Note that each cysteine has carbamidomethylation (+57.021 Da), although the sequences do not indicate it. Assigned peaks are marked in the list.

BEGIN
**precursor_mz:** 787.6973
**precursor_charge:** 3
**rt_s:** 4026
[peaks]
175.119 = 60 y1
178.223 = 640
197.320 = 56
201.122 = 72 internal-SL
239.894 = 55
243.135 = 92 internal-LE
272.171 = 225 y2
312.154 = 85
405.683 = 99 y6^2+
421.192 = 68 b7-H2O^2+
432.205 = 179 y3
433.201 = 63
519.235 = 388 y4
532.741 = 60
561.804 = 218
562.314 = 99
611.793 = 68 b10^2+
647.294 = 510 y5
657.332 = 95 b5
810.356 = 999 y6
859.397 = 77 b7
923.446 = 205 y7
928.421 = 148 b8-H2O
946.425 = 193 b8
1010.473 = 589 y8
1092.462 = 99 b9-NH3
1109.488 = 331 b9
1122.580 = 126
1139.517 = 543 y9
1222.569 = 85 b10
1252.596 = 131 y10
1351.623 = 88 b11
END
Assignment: K[+114.0429]NSNVDSSYLESLYQSCPR
Probability correct: 99%
Next best: n/a
Chemical formula: C98H153N29O37S; Calculated mass: 2360.0703 Da; Bond coverage: 13 of 18; Protein: Zinc finger CCCH-type antiviral protein 1 (ZC3HAV1, Q7Z2W4); Residues: 629-647; Species: Homo sapiens; Order not shown by the fragments: K1-V5, D6-S7

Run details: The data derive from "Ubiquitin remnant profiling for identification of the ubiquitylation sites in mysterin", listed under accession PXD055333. Organism: Homo sapiens. Experimental condition: strain: HEK293T; material: cells; genotype: mysterin RING finger mutant (H4014N) overexpression; extract: K-ε-GG ubiquitin remnant peptide enrichment. The proteins were cleaved with trypsin. Instrument: Orbitrap Fusion Lumos; fragmentation: HCD.